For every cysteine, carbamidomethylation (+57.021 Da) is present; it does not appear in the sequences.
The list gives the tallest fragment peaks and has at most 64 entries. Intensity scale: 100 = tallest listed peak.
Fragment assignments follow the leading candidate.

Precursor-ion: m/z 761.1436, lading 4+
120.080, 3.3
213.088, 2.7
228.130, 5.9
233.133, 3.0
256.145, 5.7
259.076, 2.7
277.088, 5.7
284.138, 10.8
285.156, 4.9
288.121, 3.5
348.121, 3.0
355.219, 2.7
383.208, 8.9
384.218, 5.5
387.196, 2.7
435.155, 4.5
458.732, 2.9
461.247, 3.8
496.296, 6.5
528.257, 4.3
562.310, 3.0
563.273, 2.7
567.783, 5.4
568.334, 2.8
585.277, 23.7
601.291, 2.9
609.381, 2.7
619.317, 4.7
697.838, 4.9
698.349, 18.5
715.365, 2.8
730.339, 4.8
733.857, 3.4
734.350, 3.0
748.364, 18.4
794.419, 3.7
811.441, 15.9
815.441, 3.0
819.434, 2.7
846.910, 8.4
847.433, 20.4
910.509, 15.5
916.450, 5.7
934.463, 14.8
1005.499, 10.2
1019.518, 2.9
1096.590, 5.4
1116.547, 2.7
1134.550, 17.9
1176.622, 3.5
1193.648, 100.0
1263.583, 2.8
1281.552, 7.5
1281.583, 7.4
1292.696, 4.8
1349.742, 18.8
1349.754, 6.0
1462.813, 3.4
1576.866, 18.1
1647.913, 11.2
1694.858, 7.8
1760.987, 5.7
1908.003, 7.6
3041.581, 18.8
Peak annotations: {"y(4)": 528.257, "y(5)": 585.277, "y(6)": 698.349, "y(7)": 811.441, "y(8)": 910.509, "y(9)": 1096.590, "y(10)": 1193.648, "y(11)": 1292.696, "y(12)": 1349.742, "y(13)": 1462.813, "y(14)": 1576.866, "y(15)": 1647.913, "y(16)": 1760.987, "y(17)": 1908.003, "b(5)": 461.247, "b(6)": 562.310, "b(7)": 619.317, "b(8)": 748.364, "b(9)": 847.433, "b(10)": 934.463, "b(11)": 1005.499, "b(12)": 1134.550, "b(12)++": 567.783, "b(13)": 1281.583, "b(14)++": 697.838, "b(17)++": 846.910, "y(5)-H2O++": 284.138, "y(7)-NH3": 794.419, "y(10)-NH3": 1176.622, "y(15)-H2O++": 815.441, "b(8)-H2O": 730.339, "b(10)-H2O": 916.450, "b(10)-H2O++": 458.732, "b(12)-H2O": 1116.547, "b(13)-H2O": 1263.583, "a(9)": 819.434, "EM[Oxidation]-H2O internal": 259.076, "EM[Oxidation] internal": 277.088, "NLG internal": 285.156, "TGE internal": 288.121, "AEM[Oxidation] internal": 348.121, "VPW internal": 383.208, "SAEM[Oxidation] internal": 435.155, "PWVI internal": 496.296, "PWVIL internal": 609.381, "immonium F": 120.080}
Candidates:
1) KGGAFTGEVSAEM[Oxidation]LANLGVPWVILGHSER (99%)
Mods: oxidation on M13
Formula: C135H213N37O41S
Calculated monoisotopic mass: 3040.5440 Da
Mass error: +0.4 ppm
Share of listed intensity explained: 84%
Bond coverage: 21 of 28
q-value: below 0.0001
Precursor neutral mass: 3040.545 Da

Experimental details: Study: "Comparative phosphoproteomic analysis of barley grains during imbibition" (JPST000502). Experimental condition: organism: Hordeum vulgare; strain: Golden Promise; material: embryo; extract: phosphopeptide enrichment (HAMMOC, titania). Proteins were subjected to digestion with trypsin. Instrument of acquisition: TripleTOF 5600.